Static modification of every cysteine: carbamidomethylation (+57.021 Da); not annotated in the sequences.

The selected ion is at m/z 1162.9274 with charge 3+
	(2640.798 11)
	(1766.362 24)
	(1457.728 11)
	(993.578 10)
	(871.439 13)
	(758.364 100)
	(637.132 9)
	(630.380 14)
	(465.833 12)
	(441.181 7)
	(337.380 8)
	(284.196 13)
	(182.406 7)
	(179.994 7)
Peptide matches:
1. AVIANAPSSDAHVQQLEQAVATAETLIPDLEER	60%
Identified fragments:
	(2640.798 11) "unassigned"
	(1766.362 24) "unassigned"
	(1457.728 11) "y13"
	(993.578 10) "unassigned"
	(871.439 13) "y7"
	(758.364 100) "y6"
	(637.132 9) "unassigned"
	(630.380 14) "unassigned"
	(465.833 12) "unassigned"
	(441.181 7) "unassigned"
	(337.380 8) "unassigned"
	(284.196 13) "b3"
	(182.406 7) "unassigned"
	(179.994 7) "unassigned"

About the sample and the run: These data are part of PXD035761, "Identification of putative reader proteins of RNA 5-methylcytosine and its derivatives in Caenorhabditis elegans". The sample derives from Caenorhabditis elegans. Sample details: material: whole worm lysate, RNA bait pulldown; time: gravid adult; medium: NGM plates with E. coli HB101. Proteolytic enzyme: trypsin. Source instrument: Q Exactive. Fragment m/z values are singly charged equivalents where a charge could be assigned, and as recorded otherwise.